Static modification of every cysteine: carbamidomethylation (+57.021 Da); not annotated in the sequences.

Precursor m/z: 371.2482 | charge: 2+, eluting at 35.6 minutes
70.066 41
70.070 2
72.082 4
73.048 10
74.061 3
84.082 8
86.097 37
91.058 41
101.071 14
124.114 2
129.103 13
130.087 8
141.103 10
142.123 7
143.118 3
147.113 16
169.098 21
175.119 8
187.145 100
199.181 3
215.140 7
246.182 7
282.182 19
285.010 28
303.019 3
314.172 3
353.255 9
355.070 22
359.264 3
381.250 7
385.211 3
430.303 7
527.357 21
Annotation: [(147.113, "y1"), (246.182, "y2"), (359.264, "y3"), (430.303, "y4"), (527.357, "y5"), (215.140, "b2"), (129.103, "y1-H2O"), (130.087, "y1-NH3"), (74.061, "a1"), (187.145, "a2"), (141.103, "internal PA-CO"), (169.098, "internal PA"), (282.182, "internal IPA"), (381.250, "internal PALV"), (70.066, "imm. P"), (72.082, "imm. V"), (84.082, "imm. K-NH3"), (86.097, "imm. L/I")]
Peptide: TIPALVK 99%
PTMs: none
Monoisotopic mass: 740.4796 Da
Error: +3.0 ppm
Explained intensity: 68%
Backbone bonds with an ion: 5 of 6
Residues whose order the peaks leave open: T1-I2

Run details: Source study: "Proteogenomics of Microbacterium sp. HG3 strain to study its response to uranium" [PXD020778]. Sample: Microbacterium sp. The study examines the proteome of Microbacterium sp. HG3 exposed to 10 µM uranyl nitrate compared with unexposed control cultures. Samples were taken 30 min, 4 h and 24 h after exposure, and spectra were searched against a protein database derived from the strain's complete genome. The sample: strain: HG3. Enzyme: trypsin. Recorded on Q Exactive HF.